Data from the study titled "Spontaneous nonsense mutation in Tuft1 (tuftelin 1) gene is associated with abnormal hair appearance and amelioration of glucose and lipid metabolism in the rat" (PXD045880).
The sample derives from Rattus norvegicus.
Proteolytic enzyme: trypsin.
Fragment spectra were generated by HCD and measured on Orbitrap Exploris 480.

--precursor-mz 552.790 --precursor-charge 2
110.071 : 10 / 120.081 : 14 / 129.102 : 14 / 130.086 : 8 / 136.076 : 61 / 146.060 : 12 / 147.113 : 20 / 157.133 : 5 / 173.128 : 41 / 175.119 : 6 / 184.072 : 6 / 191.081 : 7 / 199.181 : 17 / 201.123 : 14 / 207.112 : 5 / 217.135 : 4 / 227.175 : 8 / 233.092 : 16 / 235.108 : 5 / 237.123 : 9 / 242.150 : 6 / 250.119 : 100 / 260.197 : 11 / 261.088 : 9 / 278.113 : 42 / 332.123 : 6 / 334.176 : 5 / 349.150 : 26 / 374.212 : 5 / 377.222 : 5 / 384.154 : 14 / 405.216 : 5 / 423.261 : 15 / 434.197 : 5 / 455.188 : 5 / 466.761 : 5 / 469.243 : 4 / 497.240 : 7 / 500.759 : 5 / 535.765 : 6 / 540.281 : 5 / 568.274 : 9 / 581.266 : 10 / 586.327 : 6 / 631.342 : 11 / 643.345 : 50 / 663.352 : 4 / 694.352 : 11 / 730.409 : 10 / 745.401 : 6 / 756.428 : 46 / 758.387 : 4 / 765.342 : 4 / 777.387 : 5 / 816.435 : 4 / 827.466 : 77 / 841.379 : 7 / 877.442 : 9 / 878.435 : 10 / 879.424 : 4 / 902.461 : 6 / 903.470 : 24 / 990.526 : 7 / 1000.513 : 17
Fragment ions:
y1: 147.113
y2: 260.197
y3: 423.261
y4: 586.327
y5: 643.345
y6: 756.428
y7: 827.466
y8: 990.526
b2: 278.113
b3: 349.150
y1-H2O: 129.102
y1-NH3: 130.086
b2-NH3: 261.088
b3-NH3: 332.123
a2: 250.119
int(YA-CO): 207.112
int(YA): 235.108
int(AIG): 242.150
int(IGY): 334.176
int(GYY): 384.154
int(YAIG): 405.216
int(IGYY): 497.240
Y immonium: 136.076
Leading candidate: NYAIGYYLK (prob. 0.99)
Modified residues: none; Chemical formula: C54H77N11O14; Matched intensity: 60%; Backbone bonds with an ion: 8 of 8; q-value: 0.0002